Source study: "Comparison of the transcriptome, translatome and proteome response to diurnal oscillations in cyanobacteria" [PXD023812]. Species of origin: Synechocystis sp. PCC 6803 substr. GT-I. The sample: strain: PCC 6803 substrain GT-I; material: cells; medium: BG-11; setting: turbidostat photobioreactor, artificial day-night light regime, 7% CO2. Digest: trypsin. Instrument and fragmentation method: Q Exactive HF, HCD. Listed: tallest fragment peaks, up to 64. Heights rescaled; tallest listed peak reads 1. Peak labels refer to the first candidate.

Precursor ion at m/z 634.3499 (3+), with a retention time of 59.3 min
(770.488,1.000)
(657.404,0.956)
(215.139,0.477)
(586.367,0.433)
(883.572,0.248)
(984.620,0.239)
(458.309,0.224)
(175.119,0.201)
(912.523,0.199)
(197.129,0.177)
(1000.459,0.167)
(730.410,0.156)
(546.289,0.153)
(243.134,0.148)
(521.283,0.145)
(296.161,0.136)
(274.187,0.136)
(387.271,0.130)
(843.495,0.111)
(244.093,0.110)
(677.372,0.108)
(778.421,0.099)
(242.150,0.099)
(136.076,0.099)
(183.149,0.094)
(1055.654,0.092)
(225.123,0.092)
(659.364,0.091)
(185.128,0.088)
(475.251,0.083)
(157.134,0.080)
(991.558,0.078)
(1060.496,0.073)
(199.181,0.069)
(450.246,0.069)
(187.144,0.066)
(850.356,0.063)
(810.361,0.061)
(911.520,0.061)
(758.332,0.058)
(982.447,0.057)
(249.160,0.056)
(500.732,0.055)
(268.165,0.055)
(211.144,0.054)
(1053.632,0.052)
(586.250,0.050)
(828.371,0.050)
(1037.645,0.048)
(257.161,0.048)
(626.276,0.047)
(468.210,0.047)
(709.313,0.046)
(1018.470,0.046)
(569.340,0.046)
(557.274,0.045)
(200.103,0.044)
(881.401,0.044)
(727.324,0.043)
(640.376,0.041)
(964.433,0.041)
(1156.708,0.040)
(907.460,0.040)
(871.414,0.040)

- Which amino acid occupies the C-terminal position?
  Arginine, symbol R.

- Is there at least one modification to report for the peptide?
  No modifications to list.

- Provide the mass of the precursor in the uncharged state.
  1900.028 Da, calculated as (m/z − 1.00728) × 3.

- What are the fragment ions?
  175.119 y1 +R
274.187 y2 +V
387.271 y3 +L
458.309 y4 +A
586.367 y5 +Q
657.404 y6 +A
770.488 y7 +I
883.572 y8 +I
984.620 y9 +T
1055.654 y10 +A
1156.708 y11 +T
243.134 b2 +EI
1018.470 b11
257.161 y2-NH3
569.340 y5-NH3
640.376 y6-NH3
1037.645 y10-H2O
225.123 b2-H2O
296.161 b3-H2O
468.210 b5-H2O
626.276 b7-H2O
727.324 b8-H2O
828.371 b9-H2O
1000.459 b11-H2O
215.139 a2
157.134 int. IA-CO
185.128 int. IA
200.103 int. AQ
242.150 int. IAG
244.093 int. AGD

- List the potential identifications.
  EIAGDGTTTATIIAQALVR
Conf.: 0.99